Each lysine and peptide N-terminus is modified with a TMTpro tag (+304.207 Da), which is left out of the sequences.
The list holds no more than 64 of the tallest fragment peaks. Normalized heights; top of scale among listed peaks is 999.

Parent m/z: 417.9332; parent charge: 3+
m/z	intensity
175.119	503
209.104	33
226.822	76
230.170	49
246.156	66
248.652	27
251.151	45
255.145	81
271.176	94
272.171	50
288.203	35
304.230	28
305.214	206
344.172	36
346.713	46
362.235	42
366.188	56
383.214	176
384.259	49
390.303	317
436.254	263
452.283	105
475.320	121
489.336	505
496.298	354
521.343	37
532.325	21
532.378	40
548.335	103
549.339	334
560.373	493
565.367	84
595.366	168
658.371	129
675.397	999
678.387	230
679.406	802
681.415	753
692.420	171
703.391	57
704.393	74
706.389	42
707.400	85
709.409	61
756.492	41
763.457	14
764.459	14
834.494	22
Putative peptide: LAAPVLHAR
Chance of being right: 99%
Calculated monoisotopic mass: 1250.7784 Da
Intensity explained: 53%
Measured neutral mass: 1250.778 Da
Residues whose order the peaks leave open: none
Fragment matches: 175.119 -> y(1), 209.104 -> internal HA, 246.156 -> y(2), 248.652 -> y(4)²⁺, 251.151 -> internal LH, 305.214 -> intact tag, 346.713 -> y(6)²⁺, 366.188 -> y(3)-NH3, 383.214 -> y(3), 390.303 -> a(1), 489.336 -> b(2), 496.298 -> y(4), 532.378 -> a(3), 560.373 -> b(3), 595.366 -> y(5), 675.397 -> y(6)-NH3, 692.420 -> y(6), 756.492 -> b(5), 763.457 -> y(7), 834.494 -> y(8)

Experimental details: Proteolysis was carried out with trypsin. Acquisition instrument: Orbitrap Fusion Lumos.